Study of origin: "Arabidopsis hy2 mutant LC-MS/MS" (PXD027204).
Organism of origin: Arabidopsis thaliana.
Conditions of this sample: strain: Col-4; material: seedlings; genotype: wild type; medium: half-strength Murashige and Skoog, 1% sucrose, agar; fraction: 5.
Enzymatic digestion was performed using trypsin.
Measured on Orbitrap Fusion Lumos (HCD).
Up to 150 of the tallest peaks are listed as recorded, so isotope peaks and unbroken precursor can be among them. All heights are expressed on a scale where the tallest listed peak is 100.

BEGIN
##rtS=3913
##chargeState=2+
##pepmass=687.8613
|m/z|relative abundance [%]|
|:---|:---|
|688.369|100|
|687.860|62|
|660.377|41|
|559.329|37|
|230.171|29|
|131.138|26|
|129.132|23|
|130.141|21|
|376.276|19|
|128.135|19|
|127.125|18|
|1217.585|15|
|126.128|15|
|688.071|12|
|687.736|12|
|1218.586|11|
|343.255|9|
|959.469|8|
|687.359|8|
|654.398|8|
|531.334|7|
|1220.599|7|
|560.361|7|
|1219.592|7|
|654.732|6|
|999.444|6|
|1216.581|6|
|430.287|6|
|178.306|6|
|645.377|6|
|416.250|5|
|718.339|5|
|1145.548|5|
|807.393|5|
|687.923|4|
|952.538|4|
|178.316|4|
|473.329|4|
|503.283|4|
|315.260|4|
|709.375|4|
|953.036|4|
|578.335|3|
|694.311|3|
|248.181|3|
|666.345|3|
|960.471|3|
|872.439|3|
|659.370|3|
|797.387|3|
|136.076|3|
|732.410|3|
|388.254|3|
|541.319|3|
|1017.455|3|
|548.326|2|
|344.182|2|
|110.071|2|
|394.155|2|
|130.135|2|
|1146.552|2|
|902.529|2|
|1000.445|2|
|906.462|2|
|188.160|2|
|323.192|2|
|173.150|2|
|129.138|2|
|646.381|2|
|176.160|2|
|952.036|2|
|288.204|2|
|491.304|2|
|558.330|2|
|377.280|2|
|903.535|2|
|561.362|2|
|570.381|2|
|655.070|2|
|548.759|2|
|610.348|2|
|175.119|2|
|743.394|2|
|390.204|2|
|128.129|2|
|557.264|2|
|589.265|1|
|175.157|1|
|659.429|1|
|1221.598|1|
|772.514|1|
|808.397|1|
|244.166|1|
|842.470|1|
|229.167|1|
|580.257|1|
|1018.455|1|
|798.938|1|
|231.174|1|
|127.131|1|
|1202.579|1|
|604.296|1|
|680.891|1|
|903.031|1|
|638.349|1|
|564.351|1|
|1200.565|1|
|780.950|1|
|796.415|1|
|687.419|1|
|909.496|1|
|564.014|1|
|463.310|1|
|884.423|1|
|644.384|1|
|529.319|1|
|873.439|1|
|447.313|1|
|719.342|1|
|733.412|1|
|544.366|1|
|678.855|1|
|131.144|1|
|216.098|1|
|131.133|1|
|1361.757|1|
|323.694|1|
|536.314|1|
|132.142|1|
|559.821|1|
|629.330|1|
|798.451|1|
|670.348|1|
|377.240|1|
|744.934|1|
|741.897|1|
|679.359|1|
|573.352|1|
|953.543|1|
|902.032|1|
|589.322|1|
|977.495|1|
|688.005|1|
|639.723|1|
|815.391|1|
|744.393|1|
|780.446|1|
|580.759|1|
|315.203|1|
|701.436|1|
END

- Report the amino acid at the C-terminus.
  Lysine [K].

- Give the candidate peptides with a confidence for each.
  [+229.1629]-WSYMSDK[+229.1629]
Probability: 99%
Could also be: none close

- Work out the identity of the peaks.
  126.128 reporter ion, 127.125 reporter ion, 127.131 reporter ion, 128.129 reporter ion, 128.135 reporter ion, 129.132 reporter ion, 129.138 reporter ion, 130.135 reporter ion, 130.141 reporter ion, 131.133 reporter ion, 131.138 reporter ion, 131.144 reporter ion, 132.142 reporter ion iso1, 136.076 imm(Y), 230.171 whole tag, 231.174 whole tag iso1, 376.276 y1, 377.280 y1 iso1, 388.254 a1, 416.250 b1, 491.304 y2, 503.283 b2, 578.335 y3, 638.349 a3, 666.345 b3, 678.855 parent-18^2, 679.359 parent-18^2 iso1, 687.860 parent^2, 709.375 y4, 797.387 b4, 872.439 y5, 873.439 y5 iso1, 884.423 b5, 959.469 y6, 960.471 y6 iso1, 999.444 b6, 1000.445 b6 iso1

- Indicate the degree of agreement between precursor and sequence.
  Error in ppm: +1.8 (calculated m/z 687.8600).